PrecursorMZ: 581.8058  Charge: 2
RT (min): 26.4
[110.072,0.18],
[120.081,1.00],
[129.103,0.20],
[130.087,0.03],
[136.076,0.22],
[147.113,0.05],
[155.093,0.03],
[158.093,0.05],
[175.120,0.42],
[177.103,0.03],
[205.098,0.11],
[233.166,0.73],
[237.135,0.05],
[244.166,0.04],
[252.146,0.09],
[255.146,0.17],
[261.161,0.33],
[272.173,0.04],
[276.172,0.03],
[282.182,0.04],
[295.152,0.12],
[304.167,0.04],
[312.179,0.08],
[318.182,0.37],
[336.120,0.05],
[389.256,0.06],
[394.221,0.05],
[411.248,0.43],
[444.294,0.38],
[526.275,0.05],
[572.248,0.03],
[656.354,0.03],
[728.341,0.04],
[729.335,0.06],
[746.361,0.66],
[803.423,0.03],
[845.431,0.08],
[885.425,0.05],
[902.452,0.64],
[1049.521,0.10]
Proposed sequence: LFGVYGDVHR 0.99
Modifications: none; Elemental formula: C54H79N15O14; Error: +3.4 ppm; Intensity explained: 82%; Bonds covered: 8 of 9; Taxon: Homo sapiens
What each peak is: imm. F (120.081), a2 (233.166), y6 (746.361), y8 (902.452), y3 (411.248), y1 (175.120), b3 (318.182), b2 (261.161), imm. Y (136.076), imm. H (110.072), y2-17 (295.152), internal-FG (205.098), y9 (1049.521), y2 (312.179), y7 (845.431), y6-17 (729.335), y4 (526.275), y1-17 (158.093), internal-YGD (336.120), y8-17 (885.425), internal-VH (237.135), y3-17 (394.221), internal-FGV (304.167), internal-FG-28 (177.103)

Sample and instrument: The origin of the sample is Homo sapiens. Conditions of this sample: clinical group: histologically normal; time: adult; material: monocytes; extract: basic reversed-phase peptide fractionation; method: basic reversed-phase fractionation, LTQ Orbitrap Velos; fraction: 01. Dissociation method: HCD.